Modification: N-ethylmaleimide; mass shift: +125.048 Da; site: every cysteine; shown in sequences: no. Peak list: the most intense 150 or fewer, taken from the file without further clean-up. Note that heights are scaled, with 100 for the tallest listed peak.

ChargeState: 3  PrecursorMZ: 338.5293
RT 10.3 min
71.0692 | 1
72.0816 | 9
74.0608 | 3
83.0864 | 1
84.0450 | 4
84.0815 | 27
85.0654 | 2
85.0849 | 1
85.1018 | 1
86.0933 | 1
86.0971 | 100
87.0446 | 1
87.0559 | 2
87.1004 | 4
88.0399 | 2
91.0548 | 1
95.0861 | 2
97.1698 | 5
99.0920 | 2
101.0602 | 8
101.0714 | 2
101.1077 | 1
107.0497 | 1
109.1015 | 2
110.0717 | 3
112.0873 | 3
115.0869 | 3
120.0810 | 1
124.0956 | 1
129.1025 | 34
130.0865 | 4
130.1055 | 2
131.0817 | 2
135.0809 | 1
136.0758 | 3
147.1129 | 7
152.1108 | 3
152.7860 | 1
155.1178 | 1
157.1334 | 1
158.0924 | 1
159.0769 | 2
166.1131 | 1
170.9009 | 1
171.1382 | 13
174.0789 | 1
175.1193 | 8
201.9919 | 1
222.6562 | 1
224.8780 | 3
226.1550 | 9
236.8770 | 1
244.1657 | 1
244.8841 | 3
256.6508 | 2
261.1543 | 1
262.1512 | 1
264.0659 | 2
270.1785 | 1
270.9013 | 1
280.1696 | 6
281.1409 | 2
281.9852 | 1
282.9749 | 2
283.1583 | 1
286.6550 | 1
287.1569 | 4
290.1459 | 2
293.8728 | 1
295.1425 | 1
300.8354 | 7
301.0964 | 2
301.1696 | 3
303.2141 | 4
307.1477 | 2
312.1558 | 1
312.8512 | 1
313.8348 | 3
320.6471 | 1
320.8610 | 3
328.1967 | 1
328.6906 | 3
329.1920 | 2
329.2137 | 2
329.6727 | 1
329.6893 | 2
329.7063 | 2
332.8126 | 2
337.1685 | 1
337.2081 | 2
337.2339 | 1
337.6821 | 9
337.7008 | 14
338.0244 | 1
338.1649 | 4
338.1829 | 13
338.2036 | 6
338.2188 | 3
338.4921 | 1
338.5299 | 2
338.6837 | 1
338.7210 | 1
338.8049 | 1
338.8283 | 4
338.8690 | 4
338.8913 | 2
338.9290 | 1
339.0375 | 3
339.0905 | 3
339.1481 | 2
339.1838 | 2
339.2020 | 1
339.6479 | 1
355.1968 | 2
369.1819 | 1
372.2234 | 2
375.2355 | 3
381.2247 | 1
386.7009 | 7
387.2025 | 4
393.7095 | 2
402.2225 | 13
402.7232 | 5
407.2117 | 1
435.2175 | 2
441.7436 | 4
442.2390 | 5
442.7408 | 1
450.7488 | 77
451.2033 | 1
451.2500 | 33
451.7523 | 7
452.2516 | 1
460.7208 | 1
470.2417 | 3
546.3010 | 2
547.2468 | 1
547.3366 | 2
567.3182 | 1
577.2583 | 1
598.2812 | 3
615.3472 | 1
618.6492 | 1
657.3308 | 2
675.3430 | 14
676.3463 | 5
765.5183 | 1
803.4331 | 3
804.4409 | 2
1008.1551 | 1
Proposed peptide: IPKEQDRK
Match probability: 0.99
Modifications: none; Formula: C43H76N14O14; Precursor mass error: -0.5 ppm; Intensity explained: 60%; Bond coverage: 6 of 7; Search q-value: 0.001; Taxon: Drosophila melanogaster; Neutral mass: 1012.566 Da; Residues the ladder does not order: Q5-D6
Assignments: 74.0608 y1^2+; 84.0450 immonium E-18; 84.0815 immonium K-17; 85.0849 immonium K-17 13C; 86.0971 immonium L/I; 87.1004 immonium L/I 13C; 88.0399 immonium D; 101.0714 immonium Q; 101.1077 immonium K; 112.0873 immonium R-17; 129.1025 y1-18; 130.0865 y1-17; 130.1055 y1-18 13C; 147.1129 y1; 152.1108 y2^2+; 226.1550 PK internal; 300.8354 y7^3+; 301.1696 y7^3+ 13C; 303.2141 y2; 338.5299 prec^3+; 355.1968 PKE internal; 393.7095 y6-17^2+; 402.2225 y6^2+; 402.7232 y6^2+ 13C; 441.7436 y7-18^2+; 442.2390 y7-17^2+; 442.7408 y7-17^2+ 13C; 450.7488 y7^2+; 451.2500 y7^2+ 13C; 451.7523 y7^2+ 13C2; 452.2516 y7^2+ 13C3; 546.3010 y4; 598.2812 PKEQD internal; 657.3308 y5-18; 675.3430 y5; 676.3463 y5 13C; 803.4331 y6; 804.4409 y6 13C

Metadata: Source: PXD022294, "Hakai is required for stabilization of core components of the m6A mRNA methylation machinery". Material from Drosophila melanogaster was analysed. Protein cleavage by trypsin. The instrument in this experiment was Q Exactive Plus; ions were fragmented by HCD.